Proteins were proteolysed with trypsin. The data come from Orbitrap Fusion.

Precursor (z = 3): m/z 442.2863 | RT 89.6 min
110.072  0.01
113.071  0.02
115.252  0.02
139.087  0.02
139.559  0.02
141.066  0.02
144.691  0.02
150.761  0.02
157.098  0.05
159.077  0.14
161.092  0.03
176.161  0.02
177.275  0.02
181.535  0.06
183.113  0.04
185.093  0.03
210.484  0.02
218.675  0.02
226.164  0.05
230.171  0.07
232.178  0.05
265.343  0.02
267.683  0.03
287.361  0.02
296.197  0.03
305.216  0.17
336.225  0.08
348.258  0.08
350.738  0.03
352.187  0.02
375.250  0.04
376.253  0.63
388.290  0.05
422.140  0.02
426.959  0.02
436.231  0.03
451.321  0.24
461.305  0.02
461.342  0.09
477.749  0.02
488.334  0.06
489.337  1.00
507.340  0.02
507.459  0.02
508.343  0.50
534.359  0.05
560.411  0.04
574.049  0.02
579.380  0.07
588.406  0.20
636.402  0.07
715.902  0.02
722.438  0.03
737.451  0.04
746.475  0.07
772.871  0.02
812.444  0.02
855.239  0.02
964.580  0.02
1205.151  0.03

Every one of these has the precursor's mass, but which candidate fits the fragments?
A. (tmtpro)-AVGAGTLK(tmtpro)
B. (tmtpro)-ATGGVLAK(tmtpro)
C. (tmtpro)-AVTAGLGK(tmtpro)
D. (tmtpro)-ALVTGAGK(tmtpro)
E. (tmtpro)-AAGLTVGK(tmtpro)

Candidate D. Matched b and y ions stand at 3 for A, 3 for B, 5 for C, 10 for D and 4 for E.

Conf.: 99%
Annotation: 489.34 (b2) | 376.25 (b1) | 508.34 (y2) | 451.32 (y1) | 588.41 (b3) | 305.22 (tag ion) | 159.08 (int(TG)) | 461.34 (a2) | 348.26 (a1) | 746.48 (b5) | 579.38 (y3) | 636.40 (y4) | 226.16 (y1²⁺) | 737.45 (y5) | 560.41 (a3) | 141.07 (int(TG-H2O))